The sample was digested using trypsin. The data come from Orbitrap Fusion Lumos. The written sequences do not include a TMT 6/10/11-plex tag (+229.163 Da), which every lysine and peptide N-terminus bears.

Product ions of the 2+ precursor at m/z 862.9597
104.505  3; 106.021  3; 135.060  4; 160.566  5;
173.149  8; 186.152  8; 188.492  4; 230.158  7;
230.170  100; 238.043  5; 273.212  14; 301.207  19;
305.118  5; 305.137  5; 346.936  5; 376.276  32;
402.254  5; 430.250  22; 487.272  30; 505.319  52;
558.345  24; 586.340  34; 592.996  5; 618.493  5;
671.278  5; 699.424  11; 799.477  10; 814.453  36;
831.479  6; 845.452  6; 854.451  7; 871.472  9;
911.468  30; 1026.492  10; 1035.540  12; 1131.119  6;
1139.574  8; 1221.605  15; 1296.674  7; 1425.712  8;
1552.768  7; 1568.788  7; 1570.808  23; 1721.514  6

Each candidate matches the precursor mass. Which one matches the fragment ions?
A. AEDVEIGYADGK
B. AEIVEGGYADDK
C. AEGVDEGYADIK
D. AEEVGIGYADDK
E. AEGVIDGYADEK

E (AEGVIDGYADEK).

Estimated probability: 0.99
Annotated peaks:
  230.170 tag ion
  273.212 a1
  301.207 b1
  376.276 y1
  402.254 a2
  430.250 b2
  487.272 b3
  505.319 y2
  558.345 a4
  586.340 b4
  699.424 b5
  814.453 b6
  854.451 y5
  871.472 b7
  911.468 y6
  1026.492 y7
  1139.574 y8